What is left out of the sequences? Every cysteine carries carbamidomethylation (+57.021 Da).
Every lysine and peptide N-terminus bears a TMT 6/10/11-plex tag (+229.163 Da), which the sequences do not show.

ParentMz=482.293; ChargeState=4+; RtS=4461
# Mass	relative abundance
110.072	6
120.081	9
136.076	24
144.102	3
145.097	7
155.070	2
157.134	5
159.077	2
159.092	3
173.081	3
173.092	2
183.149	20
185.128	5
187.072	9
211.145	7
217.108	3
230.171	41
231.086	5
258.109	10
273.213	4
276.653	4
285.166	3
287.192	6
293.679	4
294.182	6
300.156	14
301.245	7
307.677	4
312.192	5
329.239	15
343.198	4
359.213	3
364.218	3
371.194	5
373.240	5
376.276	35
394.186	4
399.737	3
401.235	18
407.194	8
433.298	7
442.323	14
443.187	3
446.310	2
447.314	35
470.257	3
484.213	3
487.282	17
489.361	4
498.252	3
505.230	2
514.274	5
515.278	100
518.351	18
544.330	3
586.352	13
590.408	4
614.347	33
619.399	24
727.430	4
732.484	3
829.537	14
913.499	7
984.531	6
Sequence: GNNVLADAIPITAAK (high, 99%)
Mods: only the fixed ones | Elemental formula: C80[13C]8H150N20[15N]2O25 | Bonds covered: 13 of 14 | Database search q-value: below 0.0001 | Taxon: Mus musculus | Precursor neutral mass: 1925.143 Da
Assigned peaks: b3 at 515.278 | intact tag at 230.171 | y2 at 447.314 | y1 at 376.276 | b4 at 614.347 | y4 at 619.399 | internal IP-CO at 183.149 | y3 at 518.351 | b2 at 401.235 | a3 at 487.282 | y6 at 829.537 | internal LAD at 300.156 | a4 at 586.352 | internal ADA at 258.109 | internal AD at 187.072 | internal IP at 211.145 | internal TA-CO at 145.097 | b7 at 913.499 | b1 at 287.192 | internal PIT-H2O at 294.182 | b8 at 984.531 | internal LADA at 371.194 | internal LA-CO at 157.134 | internal LA at 185.128 | a2 at 373.240 | internal PIT at 312.192 | b5 at 727.430 | y5 at 732.484 | b3-NH3 at 498.252 | internal AD-CO at 159.077 | internal TA at 173.092

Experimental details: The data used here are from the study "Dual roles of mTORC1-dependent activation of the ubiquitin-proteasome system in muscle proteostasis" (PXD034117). The specimen is from Mus musculus. Sample details: material: skeletal muscle. Digestion: trypsin. MS instrument: Q Exactive HF.